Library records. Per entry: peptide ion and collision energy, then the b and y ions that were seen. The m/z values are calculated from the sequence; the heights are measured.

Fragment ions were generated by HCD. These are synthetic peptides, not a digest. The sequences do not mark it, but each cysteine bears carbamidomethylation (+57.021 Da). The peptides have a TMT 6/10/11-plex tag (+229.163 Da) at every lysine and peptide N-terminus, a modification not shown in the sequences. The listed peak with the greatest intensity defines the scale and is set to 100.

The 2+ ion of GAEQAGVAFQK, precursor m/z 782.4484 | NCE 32
287.192; 21 [b1]
358.229; 34 [b2]
376.276; 100 [y1]
487.271; 74 [b3]
504.334; 60 [y2]
615.330; 70 [b4]
651.403; 68 [y3]
686.367; 54 [b5]
722.440; 89 [y4]
743.389; 61 [b6]
821.508; 17 [y5]
842.457; 84 [b7]
878.530; 77 [y6]
913.494; 75 [b8]
949.567; 52 [y7]
1060.562; 57 [b9]
1077.625; 36 [y8]
1188.621; 41 [b10]
1277.705; 11 [y10]

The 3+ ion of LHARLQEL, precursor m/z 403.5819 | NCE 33
132.102; 47 [y1]
240.660; 25 [b2 2+]
276.179; 3 [b3 2+]
343.254; 43 [b1]
354.229; 52 [b4 2+]
365.216; 4 [y6 2+]
410.771; 27 [b5 2+]
474.801; 100 [b6 2+]
480.313; 20 [b2]
539.322; 55 [b7 2+]
551.350; 3 [b3]
658.388; 5 [y5]
729.425; 12 [y6]

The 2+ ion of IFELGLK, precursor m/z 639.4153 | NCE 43
343.254; 100 [b1]
376.276; 94 [y1]
489.360; 24 [y2]
490.323; 39 [b2]
546.381; 64 [y3]
619.365; 76 [b3]
659.465; 38 [y4]
732.449; 24 [b4]
788.508; 17 [y5]
789.471; 32 [b5]
902.555; 7 [b6]
935.576; 28 [y6]

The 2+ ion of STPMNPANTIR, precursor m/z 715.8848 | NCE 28
175.119; 62 [y1]
288.203; 15 [y2]
317.202; 46 [b1]
418.250; 100 [b2]
646.343; 15 [b4]
671.383; 38 [y6]
760.386; 54 [b5]
785.426; 8 [y7]
928.476; 15 [b7]
1013.520; 77 [y9]
1042.519; 8 [b8]
1114.567; 23 [y10]
1143.567; 8 [b9]
1256.651; 15 [b10]

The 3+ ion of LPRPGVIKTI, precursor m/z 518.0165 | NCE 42
132.102; 5 [y1]
233.150; 12 [y2]
298.708; 32 [b3 2+]
343.254; 100 [b1]
375.745; 5 [b5 2+]
425.279; 5 [b6 2+]
478.821; 9 [y7 2+]
481.821; 5 [b7 2+]
590.407; 42 [y3]
596.408; 5 [b3]
605.398; 35 [y9 2+]
703.492; 25 [y4]
802.560; 5 [y5]
859.581; 5 [y6]
956.634; 19 [y7]
962.635; 5 [b7]

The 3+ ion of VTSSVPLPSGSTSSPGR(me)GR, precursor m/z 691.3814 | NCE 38
175.119; 5 [y1]
232.140; 3 [y2]
278.669; 7 [y5 2+]
322.185; 3 [y6 2+]
329.239; 17 [b1]
365.701; 3 [y7 2+]
416.225; 4 [y8 2+]
430.286; 8 [b2]
459.741; 2 [y9 2+]
488.252; 4 [y10 2+]
517.318; 8 [b3]
531.768; 2 [y11 2+]
556.331; 5 [y5]
580.294; 60 [y12 2+]
604.350; 52 [b4]
636.836; 2 [y13 2+]
643.363; 4 [y6]
685.363; 62 [y14 2+]
703.419; 100 [b5]
730.395; 4 [y7]
734.897; 3 [y15 2+]
778.413; 3 [y16 2+]
800.472; 5 [b6]
821.929; 7 [y17 2+]
831.443; 3 [y8]
872.453; 22 [y18 2+]
913.556; 23 [b7]
918.475; 1 [y9]
949.513; 4 [b18 2+]
975.497; 3 [y10]
1062.529; 4 [y11]
1159.581; 13 [y12]
1272.666; 2 [y13]
1369.718; 4 [y14]

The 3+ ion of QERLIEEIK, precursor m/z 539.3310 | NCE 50
322.190; 59 [b3 2+]
358.229; 93 [b1]
376.276; 100 [y1]
378.732; 7 [b4 2+]
435.274; 8 [b5 2+]
487.271; 79 [b2]
489.360; 41 [y2]
499.795; 25 [b6 2+]
564.317; 10 [b7 2+]
565.361; 2 [y7 2+]
618.402; 23 [y3]
643.372; 13 [b3]
747.445; 25 [y4]
756.457; 5 [b4]
860.529; 8 [y5]
869.541; 3 [b5]
998.583; 11 [b6]
1127.626; 7 [b7]

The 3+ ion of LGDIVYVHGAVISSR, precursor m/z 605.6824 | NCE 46
175.119; 11 [y1]
262.151; 3 [y2]
343.254; 6 [b1]
345.201; 1 [y7 2+]
349.183; 4 [y3]
400.276; 3 [b2]
413.730; 4 [y8 2+]
462.267; 4 [y4]
515.303; 100 [b3]
561.336; 4 [y5]
628.387; 46 [b4]
632.373; 6 [y6]
689.394; 25 [y7]
727.455; 31 [b5]
826.453; 8 [y8]
890.518; 8 [b6]
925.521; 2 [y9]
989.587; 2 [b7]
1088.585; 1 [y10]

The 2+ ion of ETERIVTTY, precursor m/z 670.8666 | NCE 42
182.081; 35 [y1]
283.129; 30 [y2]
359.213; 63 [b1]
373.206; 100 [b4 2+]
384.177; 2 [y3]
429.748; 11 [b5 2+]
460.260; 40 [b2]
479.282; 11 [b6 2+]
529.806; 8 [b7 2+]
580.330; 8 [b8 2+]
745.404; 6 [b4]
752.430; 14 [y6]
858.488; 3 [b5]
881.473; 3 [y7]
982.520; 14 [y8]

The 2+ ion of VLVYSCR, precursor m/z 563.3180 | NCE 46
175.119; 63 [y1]
293.126; 3 [y4 2+]
329.239; 69 [b1]
335.150; 10 [y2]
422.182; 9 [y3]
442.323; 100 [b2]
541.391; 66 [b3]
585.245; 11 [y4]
684.313; 11 [y5]
704.454; 12 [b4]
791.486; 2 [b5]
797.397; 14 [y6]

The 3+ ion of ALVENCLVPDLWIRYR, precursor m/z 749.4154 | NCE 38
175.119; 38 [y1]
301.207; 37 [b1]
304.187; 2 [y4 2+]
338.182; 16 [y2]
397.227; 5 [y5 2+]
414.291; 70 [b2]
453.769; 61 [y6 2+]
494.283; 4 [y3]
511.283; 3 [y7 2+]
513.360; 100 [b3]
559.809; 22 [y8 2+]
607.367; 5 [y4]
609.343; 5 [y9 2+]
642.402; 100 [b4]
756.445; 85 [b5]
793.447; 6 [y5]
802.922; 4 [y12 2+]
906.531; 27 [y6]
916.476; 67 [b6]
916.977; 2 [y14 2+]
973.519; 4 [y15 2+]
1021.558; 5 [y7]
1029.560; 21 [b7]
1036.564; 3 [b15 2+]
1118.611; 41 [y8]
1128.628; 7 [b8]
1217.679; 5 [y9]
1340.708; 5 [b10]

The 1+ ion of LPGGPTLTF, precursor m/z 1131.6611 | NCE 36
267.134; 4 [y2]
343.254; 100 [b1]
440.307; 7 [b2]
497.328; 16 [b3]
554.350; 20 [b4]
578.318; 6 [y5]
635.340; 2 [y6]
651.403; 2 [b5]
752.450; 12 [b6]
789.414; 19 [y8]
865.534; 6 [b7]
966.582; 2 [b8]

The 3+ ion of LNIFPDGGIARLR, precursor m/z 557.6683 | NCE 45
175.119; 17 [y1]
288.203; 5 [y2]
314.716; 1 [y5 2+]
343.254; 26 [b1]
371.738; 27 [y7 2+]
429.251; 3 [y8 2+]
444.304; 1 [y3]
457.297; 100 [b2]
477.778; 4 [y9 2+]
515.341; 2 [y4]
551.312; 1 [y10 2+]
570.381; 26 [b3]
717.450; 5 [b4]
742.468; 10 [y7]
857.495; 3 [y8]
929.529; 1 [b6]
954.548; 3 [y9]